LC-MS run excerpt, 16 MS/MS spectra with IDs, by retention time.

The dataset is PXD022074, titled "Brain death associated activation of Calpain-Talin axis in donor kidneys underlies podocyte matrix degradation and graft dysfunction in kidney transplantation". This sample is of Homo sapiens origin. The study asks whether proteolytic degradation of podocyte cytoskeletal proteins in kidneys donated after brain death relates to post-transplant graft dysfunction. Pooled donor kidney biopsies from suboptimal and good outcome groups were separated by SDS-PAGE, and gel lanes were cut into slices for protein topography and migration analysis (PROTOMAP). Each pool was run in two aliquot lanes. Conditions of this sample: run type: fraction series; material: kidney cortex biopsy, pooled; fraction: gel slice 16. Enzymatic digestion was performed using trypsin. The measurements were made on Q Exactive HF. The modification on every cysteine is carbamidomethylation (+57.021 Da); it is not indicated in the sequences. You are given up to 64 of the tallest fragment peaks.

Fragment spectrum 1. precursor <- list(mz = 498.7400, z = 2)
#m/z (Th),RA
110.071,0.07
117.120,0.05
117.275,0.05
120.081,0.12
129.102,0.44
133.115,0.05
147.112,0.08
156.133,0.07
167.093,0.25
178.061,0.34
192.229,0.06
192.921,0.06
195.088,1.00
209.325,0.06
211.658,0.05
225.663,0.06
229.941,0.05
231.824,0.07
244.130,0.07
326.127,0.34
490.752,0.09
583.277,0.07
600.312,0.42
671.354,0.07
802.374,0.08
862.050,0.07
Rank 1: GHMAPAGNNK (probable)
PTMs: none
Share of listed intensity explained: 70%
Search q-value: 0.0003
Measured neutral mass: 995.465 Da
Marked peaks: H immonium at 110.071 | y1-H2O at 129.102 | y1 at 147.112 | a2 at 167.093 | b2 at 195.088 | y2-NH3 at 244.130 | b3 at 326.127 | y6-NH3 at 583.277 | y6 at 600.312 | y7 at 671.354 | y8 at 802.374

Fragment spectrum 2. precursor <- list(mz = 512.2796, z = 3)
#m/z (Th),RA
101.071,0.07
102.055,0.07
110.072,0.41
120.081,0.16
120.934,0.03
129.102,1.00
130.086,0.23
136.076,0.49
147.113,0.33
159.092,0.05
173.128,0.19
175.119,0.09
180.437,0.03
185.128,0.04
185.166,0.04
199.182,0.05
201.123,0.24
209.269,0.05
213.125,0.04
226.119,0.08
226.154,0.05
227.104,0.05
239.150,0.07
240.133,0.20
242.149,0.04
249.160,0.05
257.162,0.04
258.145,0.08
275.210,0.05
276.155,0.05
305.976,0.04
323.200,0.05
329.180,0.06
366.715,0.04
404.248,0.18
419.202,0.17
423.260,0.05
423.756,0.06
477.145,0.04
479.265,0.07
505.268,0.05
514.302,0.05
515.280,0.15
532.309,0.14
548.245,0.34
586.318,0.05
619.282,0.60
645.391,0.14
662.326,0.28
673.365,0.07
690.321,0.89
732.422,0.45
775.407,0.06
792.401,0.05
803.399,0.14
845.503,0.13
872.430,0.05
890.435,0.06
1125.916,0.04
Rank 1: RFDEAALSIQKEK (secure)
PTMs: none
Share of listed intensity explained: 74%
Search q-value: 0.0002
Measured neutral mass: 1533.817 Da
Marked peaks: Q immonium at 101.071 | E immonium at 102.055 | F immonium at 120.081 | y1-H2O at 129.102 | y1-NH3 at 130.086 | y1 at 147.113 | int. LS-CO at 173.128 | int. AL at 185.128 | int. LS at 201.123 | int. IQ at 242.149 | int. QK at 257.162 | y2-H2O at 258.145 | y2 at 276.155 | y5^2 at 323.200 | int. SIQ at 329.180 | y6^2 at 366.715 | y3 at 404.248 | b3 at 419.202 | y7^2 at 423.260 | y4-H2O at 514.302 | y4-NH3 at 515.280 | y4 at 532.309 | b4 at 548.245 | b5 at 619.282 | y5 at 645.391 | a6 at 662.326 | b6 at 690.321 | y6 at 732.422 | a7 at 775.407 | b7 at 803.399 | y7 at 845.503 | b8-H2O at 872.430 | b8 at 890.435

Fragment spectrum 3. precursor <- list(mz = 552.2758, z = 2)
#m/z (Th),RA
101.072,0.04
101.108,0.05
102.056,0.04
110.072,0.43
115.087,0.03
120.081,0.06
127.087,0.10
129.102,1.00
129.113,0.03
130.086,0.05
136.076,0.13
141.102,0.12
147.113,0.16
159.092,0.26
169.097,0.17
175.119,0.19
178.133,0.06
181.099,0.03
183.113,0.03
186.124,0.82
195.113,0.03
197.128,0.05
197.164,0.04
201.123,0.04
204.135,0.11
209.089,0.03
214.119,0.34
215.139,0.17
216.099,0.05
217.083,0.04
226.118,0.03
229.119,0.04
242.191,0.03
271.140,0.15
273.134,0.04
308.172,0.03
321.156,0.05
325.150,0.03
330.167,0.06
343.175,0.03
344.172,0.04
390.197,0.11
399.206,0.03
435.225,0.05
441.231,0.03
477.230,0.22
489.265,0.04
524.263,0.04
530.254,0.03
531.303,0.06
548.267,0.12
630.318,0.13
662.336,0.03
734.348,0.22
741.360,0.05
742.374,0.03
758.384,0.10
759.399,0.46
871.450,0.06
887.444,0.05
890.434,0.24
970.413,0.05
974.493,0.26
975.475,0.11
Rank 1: NVGVWASGEGK (secure)
PTMs: none
Share of listed intensity explained: 52%
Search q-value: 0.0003
Measured neutral mass: 1102.537 Da
Marked peaks: K immonium at 101.108 | E immonium at 102.056 | y1-H2O at 129.102 | y1-NH3 at 130.086 | y1 at 147.113 | W immonium at 159.092 | a2 at 186.124 | y2 at 204.135 | b2 at 214.119 | int. ASG at 216.099 | b3 at 271.140 | int. GVW at 343.175 | y4 at 390.197 | y5 at 477.230 | y6-H2O at 530.254 | y6 at 548.267 | y7 at 734.348 | y9 at 890.434

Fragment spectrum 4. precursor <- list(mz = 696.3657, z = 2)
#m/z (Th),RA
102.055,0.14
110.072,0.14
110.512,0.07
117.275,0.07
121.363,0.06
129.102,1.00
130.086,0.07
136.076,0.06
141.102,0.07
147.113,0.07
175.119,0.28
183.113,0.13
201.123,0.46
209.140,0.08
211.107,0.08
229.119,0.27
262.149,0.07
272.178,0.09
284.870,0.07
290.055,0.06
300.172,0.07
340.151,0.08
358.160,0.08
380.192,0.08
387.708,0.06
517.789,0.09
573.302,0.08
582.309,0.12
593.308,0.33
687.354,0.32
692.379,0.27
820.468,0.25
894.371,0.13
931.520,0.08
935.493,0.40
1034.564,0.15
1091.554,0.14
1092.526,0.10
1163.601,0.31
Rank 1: EVEVDKVSMLSR (secure)
PTMs: none
Share of listed intensity explained: 58%
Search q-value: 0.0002
Measured neutral mass: 1390.717 Da
Marked peaks: a1 at 102.055 | y1 at 175.119 | a2 at 201.123 | b2-H2O at 211.107 | b2 at 229.119 | y2 at 262.149 | b3-H2O at 340.151 | b3 at 358.160 | y9^2 at 517.789 | y10-H2O^2 at 573.302 | y10^2 at 582.309 | y5 at 593.308 | prec-H2O^2 at 687.354 | y6 at 692.379 | y7 at 820.468 | y8 at 935.493 | y9 at 1034.564 | y10 at 1163.601

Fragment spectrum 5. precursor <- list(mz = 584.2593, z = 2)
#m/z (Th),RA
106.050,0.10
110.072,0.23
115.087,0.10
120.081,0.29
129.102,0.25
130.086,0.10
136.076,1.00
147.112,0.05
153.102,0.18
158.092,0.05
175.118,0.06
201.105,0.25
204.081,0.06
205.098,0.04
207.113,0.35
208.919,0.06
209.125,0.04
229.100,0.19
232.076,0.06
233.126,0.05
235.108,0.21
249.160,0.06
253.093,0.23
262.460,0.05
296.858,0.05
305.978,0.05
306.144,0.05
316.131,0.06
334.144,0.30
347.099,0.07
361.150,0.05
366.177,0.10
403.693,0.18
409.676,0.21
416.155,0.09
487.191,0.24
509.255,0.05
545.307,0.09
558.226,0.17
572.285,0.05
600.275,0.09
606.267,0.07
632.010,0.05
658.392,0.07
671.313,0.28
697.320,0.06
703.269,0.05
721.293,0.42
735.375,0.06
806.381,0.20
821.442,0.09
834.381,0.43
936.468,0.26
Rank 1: YAAYHDLPMS (secure)
PTMs: none
Share of listed intensity explained: 57%
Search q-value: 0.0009
Measured neutral mass: 1166.504 Da
Marked peaks: y1 at 106.050 | H immonium at 110.072 | Y immonium at 136.076 | int. PM-CO at 201.105 | a2 at 207.113 | int. PM at 229.100 | b2 at 235.108 | int. HD at 253.093 | b3 at 306.144 | y3-H2O at 316.131 | y3 at 334.144 | b6^2 at 361.150 | int. HDL at 366.177 | int. YHD at 416.155 | int. AYHD at 487.191 | b5 at 606.267 | b6 at 721.293 | a7 at 806.381 | b7 at 834.381

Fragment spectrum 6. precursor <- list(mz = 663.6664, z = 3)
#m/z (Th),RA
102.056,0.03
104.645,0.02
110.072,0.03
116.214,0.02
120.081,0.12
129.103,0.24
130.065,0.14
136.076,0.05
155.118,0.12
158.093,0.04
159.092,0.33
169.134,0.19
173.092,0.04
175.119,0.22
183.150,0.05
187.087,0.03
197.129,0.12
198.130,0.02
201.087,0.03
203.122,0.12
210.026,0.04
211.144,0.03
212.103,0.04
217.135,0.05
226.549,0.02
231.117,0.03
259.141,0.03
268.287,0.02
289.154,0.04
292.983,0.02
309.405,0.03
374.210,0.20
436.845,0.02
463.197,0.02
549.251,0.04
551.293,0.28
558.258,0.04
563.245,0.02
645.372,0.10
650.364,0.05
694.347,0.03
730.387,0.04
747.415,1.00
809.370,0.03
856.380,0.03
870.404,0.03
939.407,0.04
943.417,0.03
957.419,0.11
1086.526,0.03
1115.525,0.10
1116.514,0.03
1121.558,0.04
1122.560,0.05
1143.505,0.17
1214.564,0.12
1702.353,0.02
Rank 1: AEGPSREETWVPVFTQR (secure)
PTMs: none
Share of listed intensity explained: 61%
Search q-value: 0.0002
Measured neutral mass: 1987.977 Da
Marked peaks: E immonium at 102.056 | F immonium at 120.081 | y1-NH3 at 158.093 | W immonium at 159.092 | int. VP-CO at 169.134 | a2 at 173.092 | y1 at 175.119 | int. VP at 197.129 | int. VP+i at 198.130 | b2 at 201.087 | y6^2 at 374.210 | y4 at 551.293 | y5 at 650.364 | y6-NH3 at 730.387 | y6 at 747.415 | b8 at 856.380 | b9 at 957.419 | b10 at 1143.505

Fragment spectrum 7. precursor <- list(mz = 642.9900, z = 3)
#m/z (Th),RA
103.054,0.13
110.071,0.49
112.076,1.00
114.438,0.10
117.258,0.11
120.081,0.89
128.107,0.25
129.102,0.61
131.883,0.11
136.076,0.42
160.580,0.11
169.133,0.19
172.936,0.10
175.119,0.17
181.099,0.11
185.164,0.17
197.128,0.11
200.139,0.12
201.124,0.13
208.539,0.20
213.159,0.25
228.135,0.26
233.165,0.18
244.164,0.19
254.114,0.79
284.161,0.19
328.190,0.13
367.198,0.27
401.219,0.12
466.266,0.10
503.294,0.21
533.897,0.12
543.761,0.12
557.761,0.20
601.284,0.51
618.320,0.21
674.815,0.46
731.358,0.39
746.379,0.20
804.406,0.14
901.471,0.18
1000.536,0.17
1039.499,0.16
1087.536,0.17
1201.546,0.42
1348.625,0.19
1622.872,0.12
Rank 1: [Acetyl]-PNIVLFSGSSHQDLSQR (probable)
PTMs: acetylation on the N-terminus
Share of listed intensity explained: 63%
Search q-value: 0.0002
Measured neutral mass: 1925.948 Da
Marked peaks: H immonium at 110.071 | a1 at 112.076 | F immonium at 120.081 | y1 at 175.119 | int. IV-CO at 185.164 | int. NI-CO at 200.139 | int. LS at 201.124 | int. IV at 213.159 | int. NI at 228.135 | b2 at 254.114 | b3 at 367.198 | b4 at 466.266 | y4 at 503.294 | y10^2 at 557.761 | y11^2 at 601.284 | y5 at 618.320 | y12^2 at 674.815 | y13^2 at 731.358 | y6 at 746.379 | y9-H2O at 1039.499 | y11 at 1201.546 | y12 at 1348.625

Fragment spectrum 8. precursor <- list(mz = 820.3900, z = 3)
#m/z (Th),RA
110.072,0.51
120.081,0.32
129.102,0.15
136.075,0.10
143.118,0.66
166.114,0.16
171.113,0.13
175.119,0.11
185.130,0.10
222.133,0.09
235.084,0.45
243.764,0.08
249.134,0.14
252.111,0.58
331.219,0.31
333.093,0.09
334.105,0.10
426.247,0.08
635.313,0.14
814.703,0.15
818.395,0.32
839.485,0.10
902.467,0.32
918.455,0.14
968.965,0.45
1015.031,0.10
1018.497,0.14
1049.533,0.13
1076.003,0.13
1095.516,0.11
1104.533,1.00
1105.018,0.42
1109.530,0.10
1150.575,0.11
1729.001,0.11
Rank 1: NHGDVTAEVMCPILEFEADRR (probable)
PTMs: only the fixed ones
Share of listed intensity explained: 60%
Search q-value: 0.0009
Measured neutral mass: 2458.148 Da
Marked peaks: H immonium at 110.072 | F immonium at 120.081 | y2^2 at 166.114 | y1 at 175.119 | b2-NH3 at 235.084 | b2 at 252.111 | y2 at 331.219 | prec-NH3^3 at 814.703 | y13^2 at 818.395 | y15^2 at 918.455 | y16^2 at 968.965 | y17^2 at 1018.497 | y18^2 at 1076.003 | y19-H2O^2 at 1095.516 | y19^2 at 1104.533

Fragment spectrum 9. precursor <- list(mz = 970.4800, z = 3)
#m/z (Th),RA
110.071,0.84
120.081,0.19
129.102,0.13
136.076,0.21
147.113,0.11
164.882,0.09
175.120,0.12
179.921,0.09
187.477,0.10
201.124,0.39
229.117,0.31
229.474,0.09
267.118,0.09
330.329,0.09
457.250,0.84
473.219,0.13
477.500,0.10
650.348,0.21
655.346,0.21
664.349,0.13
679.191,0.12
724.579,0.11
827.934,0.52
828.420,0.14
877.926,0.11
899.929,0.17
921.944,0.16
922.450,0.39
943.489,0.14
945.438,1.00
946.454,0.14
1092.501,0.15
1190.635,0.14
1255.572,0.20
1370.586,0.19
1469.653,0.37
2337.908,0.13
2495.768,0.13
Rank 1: DLLEDKILYSHLVDYFPEFDGPQR (probable)
PTMs: none
Share of listed intensity explained: 68%
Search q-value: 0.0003
Measured neutral mass: 2908.418 Da
Marked peaks: H immonium at 110.071 | F immonium at 120.081 | Y immonium at 136.076 | y1 at 175.120 | a2 at 201.124 | b2 at 229.117 | y4 at 457.250 | y8^2 at 473.219 | b11-H2O^2 at 655.346 | b11^2 at 664.349 | b14^2 at 827.934 | y8 at 945.438 | y9 at 1092.501 | b10 at 1190.635 | y10 at 1255.572 | y11 at 1370.586 | y12 at 1469.653

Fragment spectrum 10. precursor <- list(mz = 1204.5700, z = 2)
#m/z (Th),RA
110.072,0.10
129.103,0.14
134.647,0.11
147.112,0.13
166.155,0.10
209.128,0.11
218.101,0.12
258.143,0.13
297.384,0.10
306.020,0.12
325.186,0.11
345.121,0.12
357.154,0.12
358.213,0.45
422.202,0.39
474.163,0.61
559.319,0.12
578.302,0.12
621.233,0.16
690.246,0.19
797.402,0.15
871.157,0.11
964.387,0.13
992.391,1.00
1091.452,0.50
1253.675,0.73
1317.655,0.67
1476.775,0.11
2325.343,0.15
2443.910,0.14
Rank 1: [Acetyl]-ACAEFSFHVPSLEELAGVM[Oxidation]QK (probable)
PTMs: acetylation on the N-terminus and oxidation on M19
Share of listed intensity explained: 70%
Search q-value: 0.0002
Measured neutral mass: 2407.125 Da
Marked peaks: H immonium at 110.072 | y1-H2O at 129.103 | y1 at 147.112 | y2-NH3 at 258.143 | b3 at 345.121 | y3 at 422.202 | b4 at 474.163 | y5 at 578.302 | b5 at 621.233 | b6-H2O at 690.246 | a8 at 964.387 | b8 at 992.391 | b9 at 1091.452 | y12-CH4SO at 1253.675 | y12 at 1317.655

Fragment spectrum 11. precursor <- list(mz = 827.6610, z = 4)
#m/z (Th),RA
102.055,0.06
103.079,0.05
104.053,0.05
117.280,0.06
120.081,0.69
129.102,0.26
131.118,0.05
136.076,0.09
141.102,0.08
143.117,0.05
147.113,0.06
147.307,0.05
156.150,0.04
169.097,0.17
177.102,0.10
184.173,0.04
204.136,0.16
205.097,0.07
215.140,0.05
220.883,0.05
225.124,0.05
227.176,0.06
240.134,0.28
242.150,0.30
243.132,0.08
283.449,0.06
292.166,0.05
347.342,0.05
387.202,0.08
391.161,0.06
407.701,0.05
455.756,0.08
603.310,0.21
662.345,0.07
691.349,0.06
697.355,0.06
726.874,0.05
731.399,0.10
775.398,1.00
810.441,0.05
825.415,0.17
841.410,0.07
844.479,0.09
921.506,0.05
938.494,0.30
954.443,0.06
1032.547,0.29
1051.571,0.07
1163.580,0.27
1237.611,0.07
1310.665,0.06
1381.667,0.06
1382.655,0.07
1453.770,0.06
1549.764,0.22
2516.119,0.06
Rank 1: IQYKEYIIEGFENMPAAFMGMLKGDNLGK (secure)
PTMs: none
Share of listed intensity explained: 83%
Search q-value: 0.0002
Measured neutral mass: 3306.615 Da
Marked peaks: E immonium at 102.055 | M immonium at 104.053 | F immonium at 120.081 | y1-H2O at 129.102 | Y immonium at 136.076 | int. PA-CO at 141.102 | y1 at 147.113 | int. PA at 169.097 | int. GF-CO at 177.102 | y2 at 204.136 | int. GF at 205.097 | int. IE-CO at 215.140 | b2-NH3 at 225.124 | int. II at 227.176 | int. PAA at 240.134 | b2 at 242.150 | int. IE at 243.132 | int. YK at 292.166 | b3-H2O at 387.202 | int. FEN at 391.161 | y6 at 603.310 | b5 at 662.345 | y13^2 at 691.349 | y14^2 at 726.874 | y7 at 731.399 | y15^2 at 775.398 | b6 at 825.415 | y8 at 844.479 | b7 at 938.494 | y10 at 1032.547 | b8 at 1051.571 | y11 at 1163.580 | y12 at 1310.665 | b24^2 at 1381.667 | y15 at 1549.764

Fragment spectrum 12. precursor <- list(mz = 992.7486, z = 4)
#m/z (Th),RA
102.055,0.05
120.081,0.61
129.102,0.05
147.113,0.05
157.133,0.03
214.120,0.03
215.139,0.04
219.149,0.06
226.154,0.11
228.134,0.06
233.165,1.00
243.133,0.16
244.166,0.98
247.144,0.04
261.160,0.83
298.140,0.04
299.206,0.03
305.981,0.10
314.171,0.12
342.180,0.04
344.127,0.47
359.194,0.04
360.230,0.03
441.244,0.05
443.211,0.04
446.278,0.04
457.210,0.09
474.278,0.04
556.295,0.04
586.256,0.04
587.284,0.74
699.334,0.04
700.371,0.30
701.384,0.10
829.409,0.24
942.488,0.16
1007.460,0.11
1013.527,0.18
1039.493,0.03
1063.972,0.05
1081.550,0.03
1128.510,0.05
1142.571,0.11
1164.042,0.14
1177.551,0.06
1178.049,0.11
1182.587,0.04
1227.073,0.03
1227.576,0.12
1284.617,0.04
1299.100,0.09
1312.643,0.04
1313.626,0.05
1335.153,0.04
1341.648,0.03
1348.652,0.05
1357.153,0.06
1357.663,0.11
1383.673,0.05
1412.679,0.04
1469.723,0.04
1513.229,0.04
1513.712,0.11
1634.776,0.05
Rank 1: IFVGGLNPEATEEKIREYFGEFGEIEAIELPMDPK (probable)
PTMs: none
Share of listed intensity explained: 81%
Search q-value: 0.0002
Measured neutral mass: 3966.965 Da
Marked peaks: E immonium at 102.055 | F immonium at 120.081 | y1-H2O at 129.102 | y1 at 147.113 | int. VGG at 214.120 | int. EI-CO at 215.139 | int. FV-CO at 219.149 | y2-H2O at 226.154 | int. LN at 228.134 | a2 at 233.165 | int. EI at 243.133 | y2 at 244.166 | int. FV at 247.144 | b2 at 261.160 | int. PEA at 298.140 | int. IEA at 314.171 | y6-NH3^2 at 342.180 | int. PMD at 344.127 | y3 at 359.194 | b3 at 360.230 | int. EIEA at 443.211 | a5 at 446.278 | int. LPMD at 457.210 | b5 at 474.278 | y5 at 587.284 | y6 at 700.371 | y7 at 829.409 | y8 at 942.488 | y9 at 1013.527 | b11-H2O at 1081.550 | y10 at 1142.571 | b24-NH3^2 at 1348.652 | b24^2 at 1357.153 | b13 at 1357.663 | b26-NH3^2 at 1469.723 | b29^2 at 1634.776

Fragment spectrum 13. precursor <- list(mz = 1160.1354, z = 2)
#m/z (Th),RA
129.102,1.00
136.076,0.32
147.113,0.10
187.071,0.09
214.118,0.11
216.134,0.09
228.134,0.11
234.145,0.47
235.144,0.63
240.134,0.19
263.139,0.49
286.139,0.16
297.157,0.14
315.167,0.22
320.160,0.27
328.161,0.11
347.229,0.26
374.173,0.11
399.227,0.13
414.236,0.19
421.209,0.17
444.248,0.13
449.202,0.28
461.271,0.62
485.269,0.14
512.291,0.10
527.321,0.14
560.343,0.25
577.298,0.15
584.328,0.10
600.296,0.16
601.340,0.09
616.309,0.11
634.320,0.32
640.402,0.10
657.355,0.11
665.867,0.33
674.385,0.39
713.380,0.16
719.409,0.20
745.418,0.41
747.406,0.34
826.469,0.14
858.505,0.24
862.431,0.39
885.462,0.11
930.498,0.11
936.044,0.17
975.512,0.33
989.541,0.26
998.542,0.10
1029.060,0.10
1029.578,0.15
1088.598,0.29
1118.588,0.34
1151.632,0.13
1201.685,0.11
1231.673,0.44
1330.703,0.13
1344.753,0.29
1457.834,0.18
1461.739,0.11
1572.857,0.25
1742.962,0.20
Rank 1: YVGEKGIDIIIEMLANVNLSK (secure)
PTMs: none
Share of listed intensity explained: 86%
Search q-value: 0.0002
Measured neutral mass: 2318.256 Da
Marked peaks: y1-H2O at 129.102 | Y immonium at 136.076 | y1 at 147.113 | int. GE at 187.071 | int. NV at 214.118 | y2-H2O at 216.134 | int. NL at 228.134 | y2 at 234.145 | a2 at 235.144 | b2 at 263.139 | int. VGE at 286.139 | int. GEK-H2O at 297.157 | int. GEK at 315.167 | b3 at 320.160 | int. NVN at 328.161 | y3 at 347.229 | int. IEM at 374.173 | int. VGEK at 414.236 | a4 at 421.209 | y4-NH3 at 444.248 | b4 at 449.202 | y4 at 461.271 | y5 at 560.343 | b5 at 577.298 | b11^2 at 601.340 | b6-H2O at 616.309 | b6 at 634.320 | y6-NH3 at 657.355 | b12^2 at 665.867 | y6 at 674.385 | a7 at 719.409 | y7 at 745.418 | b7 at 747.406 | y8 at 858.505 | b8 at 862.431 | y17^2 at 936.044 | b9 at 975.512 | y9 at 989.541 | y19^2 at 1029.060 | b10 at 1088.598 | y10 at 1118.588 | prec-NH3^2 at 1151.632 | b11 at 1201.685 | y11 at 1231.673 | y12 at 1344.753 | y13 at 1457.834 | y14 at 1572.857 | y16 at 1742.962

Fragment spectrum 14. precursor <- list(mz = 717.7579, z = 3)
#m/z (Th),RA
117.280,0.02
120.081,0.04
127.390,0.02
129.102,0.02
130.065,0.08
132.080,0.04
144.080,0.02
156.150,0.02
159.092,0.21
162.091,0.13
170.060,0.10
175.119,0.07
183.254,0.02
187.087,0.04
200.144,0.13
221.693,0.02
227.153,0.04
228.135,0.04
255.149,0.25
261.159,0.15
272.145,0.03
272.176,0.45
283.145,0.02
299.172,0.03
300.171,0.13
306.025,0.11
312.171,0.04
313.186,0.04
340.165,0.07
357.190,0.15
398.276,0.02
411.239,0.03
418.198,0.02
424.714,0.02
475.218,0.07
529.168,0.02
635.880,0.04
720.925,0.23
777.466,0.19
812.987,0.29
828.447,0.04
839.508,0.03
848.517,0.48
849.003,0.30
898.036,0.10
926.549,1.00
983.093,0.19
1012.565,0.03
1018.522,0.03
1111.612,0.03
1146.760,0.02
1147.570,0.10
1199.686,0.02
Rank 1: WLGVAALGLAAVALGTVAWRR (secure)
PTMs: none
Share of listed intensity explained: 57%
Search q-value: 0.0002
Measured neutral mass: 2150.252 Da
Marked peaks: W immonium at 159.092 | y1 at 175.119 | int. GVA at 228.135 | a2 at 272.176 | int. GVAA at 299.172 | b2 at 300.171 | int. AALG at 313.186 | b3 at 357.190 | y12^2 at 635.880 | y14^2 at 720.925 | y15^2 at 777.466 | y16^2 at 812.987 | y7-NH3 at 828.447 | y17-H2O^2 at 839.508 | y18^2 at 898.036 | y19^2 at 926.549 | y20^2 at 983.093 | y9-NH3 at 1012.565 | y11 at 1199.686

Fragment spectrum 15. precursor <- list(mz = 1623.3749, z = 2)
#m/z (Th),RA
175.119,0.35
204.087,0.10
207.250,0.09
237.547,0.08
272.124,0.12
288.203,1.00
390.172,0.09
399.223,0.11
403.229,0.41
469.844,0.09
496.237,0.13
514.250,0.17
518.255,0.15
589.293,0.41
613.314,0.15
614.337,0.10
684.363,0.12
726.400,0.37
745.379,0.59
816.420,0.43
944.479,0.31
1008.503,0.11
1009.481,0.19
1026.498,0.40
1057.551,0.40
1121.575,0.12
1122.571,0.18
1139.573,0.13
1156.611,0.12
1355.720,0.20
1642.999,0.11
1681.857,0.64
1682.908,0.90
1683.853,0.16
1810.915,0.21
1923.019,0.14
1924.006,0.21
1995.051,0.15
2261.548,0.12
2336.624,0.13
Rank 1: DVGLEVLDNALLALQGPTAAQVLQAGVADDLR (secure)
PTMs: none
Share of listed intensity explained: 73%
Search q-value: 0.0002
Measured neutral mass: 3244.735 Da
Marked peaks: y1 at 175.119 | b3 at 272.124 | y2 at 288.203 | int. VGLE at 399.223 | y3 at 403.229 | b5-H2O at 496.237 | b5 at 514.250 | y4 at 518.255 | y5 at 589.293 | b6 at 613.314 | b7 at 726.400 | y7 at 745.379 | y8 at 816.420 | y9 at 944.479 | b10-H2O at 1008.503 | b10-NH3 at 1009.481 | b10 at 1026.498 | y10 at 1057.551 | b11-H2O at 1121.575 | b11-NH3 at 1122.571 | b11 at 1139.573 | y11 at 1156.611 | y13 at 1355.720 | y17 at 1681.857 | y19 at 1923.019

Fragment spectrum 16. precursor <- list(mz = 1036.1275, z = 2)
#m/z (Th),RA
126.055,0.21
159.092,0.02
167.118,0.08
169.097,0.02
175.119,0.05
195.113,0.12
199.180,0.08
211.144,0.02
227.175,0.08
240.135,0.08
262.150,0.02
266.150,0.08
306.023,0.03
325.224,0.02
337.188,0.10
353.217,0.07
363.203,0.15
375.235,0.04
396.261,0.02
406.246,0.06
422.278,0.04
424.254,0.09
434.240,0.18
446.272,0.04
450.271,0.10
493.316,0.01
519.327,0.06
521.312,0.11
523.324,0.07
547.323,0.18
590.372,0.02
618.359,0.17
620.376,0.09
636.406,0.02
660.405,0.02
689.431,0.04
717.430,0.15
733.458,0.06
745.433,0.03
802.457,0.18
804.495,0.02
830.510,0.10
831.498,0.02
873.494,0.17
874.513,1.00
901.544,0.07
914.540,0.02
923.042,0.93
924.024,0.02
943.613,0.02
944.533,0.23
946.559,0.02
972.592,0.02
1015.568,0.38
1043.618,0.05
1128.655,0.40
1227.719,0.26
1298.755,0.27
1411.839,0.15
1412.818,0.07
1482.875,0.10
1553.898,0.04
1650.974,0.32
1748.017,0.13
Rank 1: LLPPPAALAVLAAAGWIALSR (secure)
PTMs: none
Share of listed intensity explained: 80%
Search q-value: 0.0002
Measured neutral mass: 2070.240 Da
Marked peaks: W immonium at 159.092 | int. PP-CO at 167.118 | int. PA at 169.097 | y1 at 175.119 | int. PP at 195.113 | a2 at 199.180 | int. LP at 211.144 | b2 at 227.175 | int. PAA at 240.135 | y2 at 262.150 | int. PPA at 266.150 | int. PPAA at 337.188 | int. PAAL at 353.217 | int. PPPA at 363.203 | y3 at 375.235 | int. PAALA at 424.254 | int. PPPAA at 434.240 | y4 at 446.272 | int. PPAAL at 450.271 | int. PAALAV at 523.324 | int. PPPAAL at 547.323 | b7 at 660.405 | y6 at 745.433 | y7 at 802.457 | y8 at 873.494 | y18^2 at 874.513 | y19^2 at 923.042 | y9 at 944.533 | y10 at 1015.568 | y11 at 1128.655 | y12 at 1227.719 | y13 at 1298.755 | y14 at 1411.839 | y15 at 1482.875 | y17 at 1650.974 | y18 at 1748.017